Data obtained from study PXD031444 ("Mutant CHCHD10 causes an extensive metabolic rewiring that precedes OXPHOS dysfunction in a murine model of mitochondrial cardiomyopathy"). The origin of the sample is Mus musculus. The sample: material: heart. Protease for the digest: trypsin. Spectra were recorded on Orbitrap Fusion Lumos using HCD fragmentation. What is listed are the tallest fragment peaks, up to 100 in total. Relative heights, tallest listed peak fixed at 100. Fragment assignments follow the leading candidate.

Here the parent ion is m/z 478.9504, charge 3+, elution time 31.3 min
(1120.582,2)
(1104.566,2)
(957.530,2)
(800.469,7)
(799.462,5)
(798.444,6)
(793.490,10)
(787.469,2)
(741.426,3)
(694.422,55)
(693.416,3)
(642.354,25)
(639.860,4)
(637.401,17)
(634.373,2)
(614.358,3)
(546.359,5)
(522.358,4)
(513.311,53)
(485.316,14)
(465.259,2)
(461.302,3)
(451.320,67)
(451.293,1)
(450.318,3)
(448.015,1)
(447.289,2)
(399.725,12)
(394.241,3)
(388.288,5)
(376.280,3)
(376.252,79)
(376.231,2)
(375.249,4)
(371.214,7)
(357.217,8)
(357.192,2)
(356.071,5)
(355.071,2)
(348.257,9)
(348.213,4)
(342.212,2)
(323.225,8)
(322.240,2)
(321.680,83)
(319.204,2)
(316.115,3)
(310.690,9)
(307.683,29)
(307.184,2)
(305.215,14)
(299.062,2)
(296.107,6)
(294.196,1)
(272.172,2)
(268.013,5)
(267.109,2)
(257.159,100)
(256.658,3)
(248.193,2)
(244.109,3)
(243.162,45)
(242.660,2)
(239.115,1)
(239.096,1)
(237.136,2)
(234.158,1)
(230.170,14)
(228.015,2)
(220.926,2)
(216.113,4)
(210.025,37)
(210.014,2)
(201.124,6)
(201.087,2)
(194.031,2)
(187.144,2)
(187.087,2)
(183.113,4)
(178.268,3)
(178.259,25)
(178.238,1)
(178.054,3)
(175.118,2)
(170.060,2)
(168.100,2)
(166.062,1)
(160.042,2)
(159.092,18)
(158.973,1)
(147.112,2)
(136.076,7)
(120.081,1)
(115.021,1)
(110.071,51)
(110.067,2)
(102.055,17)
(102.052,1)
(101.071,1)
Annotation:
Imm-E 102.055
Imm-H 110.071
Imm-W 159.092
int. GW-CO 216.113
int. HE-CO 239.115
int. GW 244.109
b2++ 257.159
int. HE 267.109
whole tag 305.215
y2-NH3++ 310.690
y2++ 319.204
b3++ 321.680
a1+ 348.257
b4++ 371.214
b1+ 376.252
b5++ 399.725
y1+ 451.320
a2+ 485.316
b2+ 513.311
a3+ 614.358
y2+ 637.401
b3+ 642.354
y3+ 694.422
b4+ 741.426
y4+ 793.490
b5+ 798.444
Top candidate: (+304.21)-AHEVGWK(+304.21), probability 98%
Mods: a TMTpro tag on the N-terminus and a TMTpro tag on K7
Chemical formula: C54[13C]14H105N13[15N]4O16
Mass error: +1.2 ppm
Intensity explained: 67%
Bond coverage: 6 of 6
Observed mass: 1433.829 Da
Peptide ends: one end was not made by the enzyme
Residues whose order the peaks leave open: none